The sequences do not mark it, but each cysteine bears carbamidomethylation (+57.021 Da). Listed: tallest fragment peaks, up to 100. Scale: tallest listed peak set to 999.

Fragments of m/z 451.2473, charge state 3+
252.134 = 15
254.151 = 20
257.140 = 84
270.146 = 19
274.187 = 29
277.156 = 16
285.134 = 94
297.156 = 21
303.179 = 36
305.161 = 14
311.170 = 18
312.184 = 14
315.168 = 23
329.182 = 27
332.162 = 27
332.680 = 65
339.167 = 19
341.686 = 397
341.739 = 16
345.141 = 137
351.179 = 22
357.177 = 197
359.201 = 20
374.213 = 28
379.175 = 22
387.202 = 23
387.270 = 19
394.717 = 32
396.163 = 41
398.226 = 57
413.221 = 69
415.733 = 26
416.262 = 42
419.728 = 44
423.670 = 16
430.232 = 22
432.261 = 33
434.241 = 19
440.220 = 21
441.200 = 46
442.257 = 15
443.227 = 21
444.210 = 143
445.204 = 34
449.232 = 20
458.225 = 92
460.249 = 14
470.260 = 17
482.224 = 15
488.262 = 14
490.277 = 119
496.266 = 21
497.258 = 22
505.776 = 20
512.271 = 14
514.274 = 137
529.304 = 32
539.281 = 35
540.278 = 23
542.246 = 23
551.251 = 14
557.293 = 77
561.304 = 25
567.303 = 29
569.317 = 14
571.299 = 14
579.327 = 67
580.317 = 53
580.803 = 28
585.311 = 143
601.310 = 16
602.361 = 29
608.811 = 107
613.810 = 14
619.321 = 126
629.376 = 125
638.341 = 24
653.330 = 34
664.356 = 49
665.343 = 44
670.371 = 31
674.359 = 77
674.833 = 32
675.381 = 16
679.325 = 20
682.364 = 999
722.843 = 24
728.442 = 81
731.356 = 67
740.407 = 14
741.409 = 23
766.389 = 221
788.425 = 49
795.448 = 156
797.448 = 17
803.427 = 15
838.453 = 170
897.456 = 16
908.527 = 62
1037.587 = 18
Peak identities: 682.364 [y6], 341.686 [y6²⁺], 357.177 [internal NEI], 838.453 [b8], 795.448 [y7], 585.311 [y5], 444.210 [b4], 514.274 [y4], 345.141 [internal TNE], 458.225 [internal TNEI], 557.293 [b5], 413.221 [y3], 332.680 [y6-H2O²⁺], 908.527 [y8], 398.226 [y7²⁺], 580.317 [b11-H2O²⁺], 664.356 [y6-H2O], 665.343 [y6-NH3], 539.281 [b5-H2O], 670.371 [b6], 567.303 [y5-H2O], 580.803 [b11-NH3²⁺], 315.168 [b3], 496.266 [y4-H2O], 297.156 [b3-H2O], 270.146 [internal PAT], 339.167 [internal NEI-H2O], 1037.587 [y9], 470.260 [internal NEII], 252.134 [internal PAT-H2O], 312.184 [y2]
Best candidate: VTNEIIPATTHR
Certainty: 99%
Molecular formula: C58H98N18O19
Intensity explained: 57%
Source protein: 2-oxoglutarate-dependent ethylene/succinate-forming enzyme (MXAN_1466, Q1DCA0)
Taxon: Myxococcus xanthus

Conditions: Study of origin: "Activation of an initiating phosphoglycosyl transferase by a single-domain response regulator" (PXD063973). Organism: Myxococcus xanthus DK 1622. Experimental condition: strain: DK1622 background; material: cells. Digestion: trypsin. Note that the data were acquired on Orbitrap Exploris 480 with HCD fragmentation.